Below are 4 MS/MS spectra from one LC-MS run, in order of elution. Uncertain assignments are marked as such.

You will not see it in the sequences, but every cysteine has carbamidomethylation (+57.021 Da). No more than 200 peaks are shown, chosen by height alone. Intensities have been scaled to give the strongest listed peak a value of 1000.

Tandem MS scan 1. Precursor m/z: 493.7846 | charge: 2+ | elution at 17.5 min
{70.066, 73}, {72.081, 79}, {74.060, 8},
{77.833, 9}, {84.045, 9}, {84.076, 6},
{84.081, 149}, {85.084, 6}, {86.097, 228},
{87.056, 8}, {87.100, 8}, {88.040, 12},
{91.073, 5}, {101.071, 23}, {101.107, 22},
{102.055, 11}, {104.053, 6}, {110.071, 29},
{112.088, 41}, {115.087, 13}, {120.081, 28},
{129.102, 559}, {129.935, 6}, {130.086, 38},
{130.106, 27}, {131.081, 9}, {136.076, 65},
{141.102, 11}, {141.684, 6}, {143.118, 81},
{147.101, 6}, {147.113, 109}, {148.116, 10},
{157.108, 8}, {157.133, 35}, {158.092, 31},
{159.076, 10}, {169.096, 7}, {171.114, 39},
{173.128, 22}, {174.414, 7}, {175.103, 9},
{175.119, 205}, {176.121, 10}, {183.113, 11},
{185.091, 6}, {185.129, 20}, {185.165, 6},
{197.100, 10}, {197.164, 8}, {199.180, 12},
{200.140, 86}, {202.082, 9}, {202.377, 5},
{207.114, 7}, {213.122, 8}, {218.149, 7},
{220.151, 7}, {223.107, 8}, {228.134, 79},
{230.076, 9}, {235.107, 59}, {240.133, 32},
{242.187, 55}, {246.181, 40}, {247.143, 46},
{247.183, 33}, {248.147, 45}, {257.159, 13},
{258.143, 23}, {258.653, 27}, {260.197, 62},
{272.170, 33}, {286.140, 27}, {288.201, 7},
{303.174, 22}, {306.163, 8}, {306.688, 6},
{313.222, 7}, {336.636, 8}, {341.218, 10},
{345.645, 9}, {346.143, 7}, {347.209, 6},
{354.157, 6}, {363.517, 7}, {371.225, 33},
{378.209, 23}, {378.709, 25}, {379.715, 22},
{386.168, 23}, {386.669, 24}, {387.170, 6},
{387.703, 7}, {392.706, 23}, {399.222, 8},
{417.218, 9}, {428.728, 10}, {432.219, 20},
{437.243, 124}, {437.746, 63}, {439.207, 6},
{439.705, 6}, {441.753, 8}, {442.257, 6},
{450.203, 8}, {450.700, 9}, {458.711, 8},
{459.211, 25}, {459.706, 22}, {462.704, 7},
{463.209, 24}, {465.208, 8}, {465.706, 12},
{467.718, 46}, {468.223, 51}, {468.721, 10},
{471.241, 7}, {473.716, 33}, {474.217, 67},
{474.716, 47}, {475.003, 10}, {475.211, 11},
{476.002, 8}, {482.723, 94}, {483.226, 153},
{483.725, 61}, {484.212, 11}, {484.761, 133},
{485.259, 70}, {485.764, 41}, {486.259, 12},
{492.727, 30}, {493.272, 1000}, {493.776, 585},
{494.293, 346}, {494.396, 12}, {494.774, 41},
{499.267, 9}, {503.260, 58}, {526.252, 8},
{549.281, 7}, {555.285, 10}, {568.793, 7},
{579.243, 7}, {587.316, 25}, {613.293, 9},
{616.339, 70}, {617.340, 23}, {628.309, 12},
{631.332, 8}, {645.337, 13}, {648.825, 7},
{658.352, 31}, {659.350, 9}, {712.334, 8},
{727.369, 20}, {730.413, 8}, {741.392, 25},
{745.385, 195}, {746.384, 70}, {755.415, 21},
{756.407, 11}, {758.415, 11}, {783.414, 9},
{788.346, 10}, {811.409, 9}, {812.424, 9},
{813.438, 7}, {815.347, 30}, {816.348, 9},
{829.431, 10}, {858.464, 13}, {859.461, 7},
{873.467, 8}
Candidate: KICPIEVK, less likely, 25% / KLDYKAVK + a sodium ion in place of a proton (+21.982 Da) (site open), less likely, 10% / KLEDVNIR, less likely, 10% / something unlisted, about even, 55%
More than one sequence is compatible with the scan.
Fragment annotation, assuming the first:
* 147.11 = y1
* 246.18 = y2
* 745.39 = y6
* 858.46 = y7
* 242.19 = b2
* 499.27 = b4
* 741.39 = b6
* 129.10 = y1-H2O
* 130.09 = y1-NH3
* 727.37 = y6-H2O
* 101.11 = a1
* 70.07 = imm P
* 72.08 = imm V
* 84.05 = imm E-H2O
* 84.08 = imm K-NH3
* 86.10 = imm L/I
* 102.06 = imm E
* 85.08 = imm K-NH3 isotope
* 87.10 = imm L/I isotope
* 130.11 = y1-H2O isotope
* 148.12 = y1 isotope
* 746.38 = y6 isotope
* 859.46 = y7 isotope

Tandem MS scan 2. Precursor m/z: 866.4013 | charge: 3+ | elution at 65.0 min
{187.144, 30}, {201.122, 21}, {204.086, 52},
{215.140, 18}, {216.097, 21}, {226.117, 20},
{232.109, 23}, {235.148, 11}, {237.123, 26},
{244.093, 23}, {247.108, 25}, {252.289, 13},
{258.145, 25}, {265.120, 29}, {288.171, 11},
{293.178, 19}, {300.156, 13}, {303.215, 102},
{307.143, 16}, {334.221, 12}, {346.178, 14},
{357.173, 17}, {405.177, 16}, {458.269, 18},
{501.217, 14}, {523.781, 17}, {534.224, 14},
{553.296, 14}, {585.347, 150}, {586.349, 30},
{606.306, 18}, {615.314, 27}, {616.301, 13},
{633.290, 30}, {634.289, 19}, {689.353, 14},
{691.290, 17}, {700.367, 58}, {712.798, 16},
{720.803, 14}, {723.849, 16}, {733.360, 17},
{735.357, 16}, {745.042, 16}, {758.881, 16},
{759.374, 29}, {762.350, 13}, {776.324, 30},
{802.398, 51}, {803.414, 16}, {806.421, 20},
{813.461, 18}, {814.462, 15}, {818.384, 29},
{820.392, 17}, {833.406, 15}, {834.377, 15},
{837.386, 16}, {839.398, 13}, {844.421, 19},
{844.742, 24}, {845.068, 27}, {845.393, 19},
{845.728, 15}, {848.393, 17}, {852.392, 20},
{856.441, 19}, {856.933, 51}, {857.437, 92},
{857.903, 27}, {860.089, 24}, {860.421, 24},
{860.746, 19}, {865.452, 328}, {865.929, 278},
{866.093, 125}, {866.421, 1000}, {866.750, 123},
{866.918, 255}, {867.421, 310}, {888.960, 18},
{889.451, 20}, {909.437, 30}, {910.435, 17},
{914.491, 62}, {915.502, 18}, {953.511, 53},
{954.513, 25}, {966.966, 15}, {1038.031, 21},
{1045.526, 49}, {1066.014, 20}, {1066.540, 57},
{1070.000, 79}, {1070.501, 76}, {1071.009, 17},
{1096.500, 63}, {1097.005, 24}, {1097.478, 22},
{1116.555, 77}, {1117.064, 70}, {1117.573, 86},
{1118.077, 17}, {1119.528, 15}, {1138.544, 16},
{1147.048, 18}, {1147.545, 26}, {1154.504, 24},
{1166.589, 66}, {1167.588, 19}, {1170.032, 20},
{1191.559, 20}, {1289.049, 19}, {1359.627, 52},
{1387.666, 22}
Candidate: SGIM[Oxidation]CTIHAYTGDQMTLDGPQRK as its M+1 isotope, highly likely, 90%
Matched intensity: 14%
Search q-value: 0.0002
Fragment annotation:
* 303.22 = y2
* 585.35 = y5
* 293.18 = y5²⁺
* 700.37 = y6
* 813.46 = y7
* 914.49 = y8
* 1045.53 = y9
* 723.85 = y13²⁺
* 909.44 = y16²⁺
* 1096.50 = y19²⁺
* 1170.03 = y20²⁺
* 258.15 = b3
* 405.18 = b4
* 776.32 = b14²⁺
* 346.18 = MTL internal
* 586.35 = y5 isotope
* 814.46 = y7 isotope
* 915.50 = y8 isotope
* 1097.01 = y19²⁺ isotope

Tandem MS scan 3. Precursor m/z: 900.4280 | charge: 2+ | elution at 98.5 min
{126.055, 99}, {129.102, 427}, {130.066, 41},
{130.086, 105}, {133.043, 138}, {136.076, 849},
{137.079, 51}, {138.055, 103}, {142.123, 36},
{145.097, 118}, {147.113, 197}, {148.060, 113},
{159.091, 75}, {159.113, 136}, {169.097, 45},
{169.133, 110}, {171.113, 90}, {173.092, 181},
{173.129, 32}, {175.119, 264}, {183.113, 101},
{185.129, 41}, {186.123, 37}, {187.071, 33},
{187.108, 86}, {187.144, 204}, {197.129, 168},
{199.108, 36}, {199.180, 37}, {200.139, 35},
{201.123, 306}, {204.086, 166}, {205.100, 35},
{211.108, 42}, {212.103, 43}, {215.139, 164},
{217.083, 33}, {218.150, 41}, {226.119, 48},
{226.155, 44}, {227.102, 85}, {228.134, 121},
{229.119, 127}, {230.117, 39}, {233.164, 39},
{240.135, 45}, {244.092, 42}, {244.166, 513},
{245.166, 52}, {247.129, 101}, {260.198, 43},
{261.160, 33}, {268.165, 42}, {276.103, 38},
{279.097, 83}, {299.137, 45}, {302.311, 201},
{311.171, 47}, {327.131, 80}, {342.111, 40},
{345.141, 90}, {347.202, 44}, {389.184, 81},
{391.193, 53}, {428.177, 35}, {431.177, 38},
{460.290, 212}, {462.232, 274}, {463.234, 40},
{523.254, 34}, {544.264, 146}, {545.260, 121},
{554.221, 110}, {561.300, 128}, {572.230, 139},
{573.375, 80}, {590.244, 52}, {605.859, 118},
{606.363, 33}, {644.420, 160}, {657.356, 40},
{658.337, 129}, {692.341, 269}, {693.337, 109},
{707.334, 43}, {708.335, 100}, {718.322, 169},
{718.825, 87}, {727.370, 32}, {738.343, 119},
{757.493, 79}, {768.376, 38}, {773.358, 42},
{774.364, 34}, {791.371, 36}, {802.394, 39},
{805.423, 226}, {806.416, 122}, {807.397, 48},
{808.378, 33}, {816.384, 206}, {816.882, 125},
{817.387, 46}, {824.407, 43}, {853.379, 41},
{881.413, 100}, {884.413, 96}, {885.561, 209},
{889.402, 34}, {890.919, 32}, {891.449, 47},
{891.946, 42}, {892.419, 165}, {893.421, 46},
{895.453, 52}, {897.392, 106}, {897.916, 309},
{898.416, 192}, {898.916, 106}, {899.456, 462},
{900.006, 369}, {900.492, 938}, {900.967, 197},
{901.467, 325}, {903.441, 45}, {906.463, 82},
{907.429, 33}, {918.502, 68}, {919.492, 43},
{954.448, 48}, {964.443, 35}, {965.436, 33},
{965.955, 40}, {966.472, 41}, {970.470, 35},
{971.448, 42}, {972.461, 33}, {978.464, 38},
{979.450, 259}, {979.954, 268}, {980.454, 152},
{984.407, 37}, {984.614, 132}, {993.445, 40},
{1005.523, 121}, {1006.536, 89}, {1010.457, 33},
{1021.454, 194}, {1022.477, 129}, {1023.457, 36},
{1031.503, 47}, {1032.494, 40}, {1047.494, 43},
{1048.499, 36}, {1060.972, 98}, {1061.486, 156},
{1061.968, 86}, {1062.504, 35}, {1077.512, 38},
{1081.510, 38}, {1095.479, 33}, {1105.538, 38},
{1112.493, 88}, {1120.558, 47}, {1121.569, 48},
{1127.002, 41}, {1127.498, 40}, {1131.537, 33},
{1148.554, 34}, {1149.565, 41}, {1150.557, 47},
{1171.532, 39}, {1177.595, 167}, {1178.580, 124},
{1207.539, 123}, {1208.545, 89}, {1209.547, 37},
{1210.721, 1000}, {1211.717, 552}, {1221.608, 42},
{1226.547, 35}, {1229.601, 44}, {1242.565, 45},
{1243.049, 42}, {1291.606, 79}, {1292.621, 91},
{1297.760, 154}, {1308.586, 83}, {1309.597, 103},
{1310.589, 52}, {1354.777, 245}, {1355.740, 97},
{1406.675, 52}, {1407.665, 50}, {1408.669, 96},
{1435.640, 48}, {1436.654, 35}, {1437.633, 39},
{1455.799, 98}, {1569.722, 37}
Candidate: EVYDNGDSLIMVATDR as its M+2 isotope, highly likely, 85% / EVYDN[Deamidated]GDSLIMVATDR as its M+1 isotope, less likely, 15%
The extra dalton could be deamidation or an isotope peak.
Matched intensity: 16%
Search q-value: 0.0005
Fragment annotation, assuming the first:
* 175.12 = y1
* 391.19 = y3
* 462.23 = y4
* 561.30 = y5
* 692.34 = y6
* 805.42 = y7
* 918.50 = y8
* 1005.52 = y9
* 1120.56 = y10
* 1177.60 = y11
* 1291.61 = y12
* 1406.68 = y13
* 1569.72 = y14
* 229.12 = b2
* 544.26 = y5-NH3
* 211.11 = b2-H2O
* 201.12 = a2
* 890.92 = prec-NH3²⁺
* 136.08 = imm Y
* 137.08 = imm Y isotope
* 463.23 = y4 isotope
* 1121.57 = y10 isotope

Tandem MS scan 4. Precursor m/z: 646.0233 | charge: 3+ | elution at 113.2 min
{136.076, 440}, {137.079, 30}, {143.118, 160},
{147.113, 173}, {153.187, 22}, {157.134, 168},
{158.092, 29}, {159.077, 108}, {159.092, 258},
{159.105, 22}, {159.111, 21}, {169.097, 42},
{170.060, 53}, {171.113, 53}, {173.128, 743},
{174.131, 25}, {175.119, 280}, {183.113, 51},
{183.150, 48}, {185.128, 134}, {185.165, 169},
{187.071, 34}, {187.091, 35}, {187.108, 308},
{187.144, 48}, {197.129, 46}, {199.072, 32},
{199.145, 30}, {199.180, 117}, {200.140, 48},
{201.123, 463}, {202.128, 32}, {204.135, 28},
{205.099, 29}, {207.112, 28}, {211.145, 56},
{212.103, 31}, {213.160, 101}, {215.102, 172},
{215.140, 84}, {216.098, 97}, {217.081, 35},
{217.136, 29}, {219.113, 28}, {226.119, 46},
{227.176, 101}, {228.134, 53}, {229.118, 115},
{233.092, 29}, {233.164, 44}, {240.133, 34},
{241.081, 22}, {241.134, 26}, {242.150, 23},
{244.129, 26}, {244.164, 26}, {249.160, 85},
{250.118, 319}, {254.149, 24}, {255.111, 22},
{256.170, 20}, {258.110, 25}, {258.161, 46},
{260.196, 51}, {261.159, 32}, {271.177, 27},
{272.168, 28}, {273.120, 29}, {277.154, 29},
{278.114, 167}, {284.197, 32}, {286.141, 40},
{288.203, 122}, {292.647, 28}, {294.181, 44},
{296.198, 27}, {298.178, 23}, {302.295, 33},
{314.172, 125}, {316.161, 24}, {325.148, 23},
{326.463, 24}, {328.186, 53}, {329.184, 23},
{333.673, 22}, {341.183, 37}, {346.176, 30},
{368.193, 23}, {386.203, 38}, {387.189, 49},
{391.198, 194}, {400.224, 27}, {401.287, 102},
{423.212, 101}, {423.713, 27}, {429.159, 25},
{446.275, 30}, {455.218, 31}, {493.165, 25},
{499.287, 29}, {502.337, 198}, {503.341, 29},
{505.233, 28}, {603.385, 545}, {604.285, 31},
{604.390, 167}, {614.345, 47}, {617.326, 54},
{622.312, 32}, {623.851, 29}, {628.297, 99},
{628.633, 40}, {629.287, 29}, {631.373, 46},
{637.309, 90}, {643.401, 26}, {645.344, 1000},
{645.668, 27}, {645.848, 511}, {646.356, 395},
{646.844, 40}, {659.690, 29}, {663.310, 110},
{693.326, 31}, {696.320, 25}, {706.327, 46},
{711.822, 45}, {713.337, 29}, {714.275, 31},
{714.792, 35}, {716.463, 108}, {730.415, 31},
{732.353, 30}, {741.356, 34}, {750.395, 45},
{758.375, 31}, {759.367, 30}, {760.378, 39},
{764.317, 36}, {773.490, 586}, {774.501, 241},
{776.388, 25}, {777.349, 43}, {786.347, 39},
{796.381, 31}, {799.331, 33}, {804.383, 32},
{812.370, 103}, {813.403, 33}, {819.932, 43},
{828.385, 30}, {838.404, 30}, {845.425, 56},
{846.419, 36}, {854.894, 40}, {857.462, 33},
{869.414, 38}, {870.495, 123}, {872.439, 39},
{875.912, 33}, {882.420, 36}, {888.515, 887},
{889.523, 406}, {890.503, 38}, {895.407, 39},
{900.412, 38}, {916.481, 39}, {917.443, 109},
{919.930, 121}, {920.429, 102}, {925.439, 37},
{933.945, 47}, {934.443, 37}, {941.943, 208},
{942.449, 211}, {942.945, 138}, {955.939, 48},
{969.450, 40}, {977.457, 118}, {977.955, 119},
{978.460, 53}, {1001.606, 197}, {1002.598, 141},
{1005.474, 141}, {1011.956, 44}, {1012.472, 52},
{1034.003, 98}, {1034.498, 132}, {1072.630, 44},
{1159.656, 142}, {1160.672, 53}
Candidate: NYINTGISAIDGLTTLIR as its M+1 isotope, almost certain, 99%
Matched intensity: 48%
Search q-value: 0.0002
Fragment annotation:
* 175.12 = y1
* 288.20 = y2
* 401.29 = y3
* 502.34 = y4
* 603.39 = y5
* 716.46 = y6
* 773.49 = y7
* 888.52 = y8
* 1001.61 = y9
* 1072.63 = y10
* 1159.66 = y11
* 278.11 = b2
* 391.20 = b3
* 505.23 = b4
* 663.31 = b6
* 776.39 = b7
* 158.09 = y1-NH3
* 271.18 = y2-NH3
* 870.50 = y8-H2O
* 758.38 = b7-H2O
* 759.37 = b7-NH3
* 845.43 = b8-H2O
* 917.44 = b9-NH3
* 250.12 = a2
* 143.12 = GI-CO internal
* 157.13 = AI-CO internal
* 159.08 = TG internal
* 171.11 = GI internal
* 173.13 = IS-CO internal
* 183.11 = IS-H2O internal
* 185.13 = AI internal
* 187.14 = LT-CO internal
* 197.13 = LT-H2O internal
* 199.18 = LI-CO internal
* 200.14 = IN-CO internal
* 201.12 = IS internal
* 215.14 = LT internal
* 216.10 = NT internal
* 227.18 = LI internal
* 228.13 = IN internal
* 229.12 = ID internal
* 249.16 = YI-CO internal
* 255.11 = NTG-H2O internal
* 273.12 = NTG internal
* 277.15 = YI internal
* 286.14 = IDG internal
* 329.18 = INT internal
* 386.20 = INTG internal
* 387.19 = SAID internal
* 136.08 = imm Y
* 137.08 = imm Y isotope
* 174.13 = IS-CO internal isotope
* 202.13 = IS internal isotope
* 503.34 = y4 isotope
* 604.39 = y5 isotope
* 889.52 = y8 isotope

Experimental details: The peptides result from digestion with trypsin.